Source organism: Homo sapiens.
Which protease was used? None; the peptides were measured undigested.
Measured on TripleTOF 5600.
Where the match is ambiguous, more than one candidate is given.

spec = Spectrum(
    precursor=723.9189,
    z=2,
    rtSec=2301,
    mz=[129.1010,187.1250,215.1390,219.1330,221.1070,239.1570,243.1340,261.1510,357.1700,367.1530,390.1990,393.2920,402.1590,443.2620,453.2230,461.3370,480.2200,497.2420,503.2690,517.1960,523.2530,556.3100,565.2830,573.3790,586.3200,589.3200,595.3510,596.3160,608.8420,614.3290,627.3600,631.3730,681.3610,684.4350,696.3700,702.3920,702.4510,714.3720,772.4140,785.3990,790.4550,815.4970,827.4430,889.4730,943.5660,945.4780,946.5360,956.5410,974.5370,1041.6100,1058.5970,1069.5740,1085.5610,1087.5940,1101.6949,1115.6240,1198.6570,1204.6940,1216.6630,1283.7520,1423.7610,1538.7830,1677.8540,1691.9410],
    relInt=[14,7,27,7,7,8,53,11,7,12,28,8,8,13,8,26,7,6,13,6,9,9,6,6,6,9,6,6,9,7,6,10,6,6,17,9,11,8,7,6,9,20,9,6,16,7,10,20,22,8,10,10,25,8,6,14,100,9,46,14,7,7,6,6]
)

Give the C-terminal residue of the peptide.
Valine (V).

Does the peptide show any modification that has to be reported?
The answer is no.

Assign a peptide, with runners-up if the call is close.
  IEFLKAIQDGTIV	confident

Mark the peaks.
a2 = 215.1390 | b2 = 243.1340 | b3 = 390.1990 | QDGT internal = 402.1590 | b4 = 503.2690 | b11++ = 608.8420 | y6-H2O = 614.3290 | b5 = 631.3730 | b6-H2O = 684.4350 | b6 = 702.3920 | b7 = 815.4970 | b8 = 943.5660 | b9 = 1058.5970 | b10 = 1115.6240 | b11-H2O = 1198.6570 | y11 = 1204.6940 | b11 = 1216.6630

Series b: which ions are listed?
b2, b3, b4, b5, b6, b7, b8, b9, b10 and b11.

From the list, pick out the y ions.
y11.

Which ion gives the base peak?
The annotation at m/z 1198.6570 is b11-H2O, which stands for the first 11 residues (IEFLKAIQDGT), charge 1+ after loss of water.